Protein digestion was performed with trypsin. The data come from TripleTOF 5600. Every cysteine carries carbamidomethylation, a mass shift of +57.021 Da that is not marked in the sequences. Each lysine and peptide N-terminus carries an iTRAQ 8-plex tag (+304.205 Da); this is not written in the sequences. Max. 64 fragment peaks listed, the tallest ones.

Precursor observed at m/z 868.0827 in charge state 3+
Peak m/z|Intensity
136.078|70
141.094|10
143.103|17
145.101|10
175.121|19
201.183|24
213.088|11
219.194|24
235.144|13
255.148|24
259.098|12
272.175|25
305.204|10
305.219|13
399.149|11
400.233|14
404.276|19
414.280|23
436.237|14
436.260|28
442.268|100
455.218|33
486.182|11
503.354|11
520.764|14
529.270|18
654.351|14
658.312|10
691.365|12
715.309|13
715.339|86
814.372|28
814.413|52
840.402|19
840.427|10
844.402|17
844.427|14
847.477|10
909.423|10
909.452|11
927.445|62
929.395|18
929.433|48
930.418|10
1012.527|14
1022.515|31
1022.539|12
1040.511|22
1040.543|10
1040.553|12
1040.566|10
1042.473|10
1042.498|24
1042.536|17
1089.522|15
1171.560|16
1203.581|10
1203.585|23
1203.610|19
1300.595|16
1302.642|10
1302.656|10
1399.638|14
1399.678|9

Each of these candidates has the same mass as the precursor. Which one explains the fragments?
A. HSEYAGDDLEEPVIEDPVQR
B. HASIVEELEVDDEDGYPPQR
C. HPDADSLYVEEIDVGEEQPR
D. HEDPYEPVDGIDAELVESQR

Option C. Matched b and y ions stand at 2 for A, 3 for B, 20 for C and 3 for D.

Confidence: 0.99
Annotated peaks: 442.268 (b1), 715.339 (y6), 136.078 (imm. Y), 927.445 (b6), 814.413 (y7), 929.433 (y8), 455.218 (b6-H2O^2+), 1022.515 (b7-H2O), 272.175 (y2), 255.148 (y2-NH3), 1042.498 (y9), 414.280 (a1), 1203.585 (b8), 175.121 (y1), 529.270 (y4), 1300.595 (y11), 1171.560 (y10), 654.351 (b3), 520.764 (b7^2+), 400.233 (y3), 399.149 (int PDAD), 213.088 (int PD), 486.182 (int PDADS), 1302.656 (b9), 909.423 (b6-H2O), 840.427 (b5), 930.418 (y16-H2O^2+), 1040.543 (b7), 658.312 (y5), 1399.678 (y12)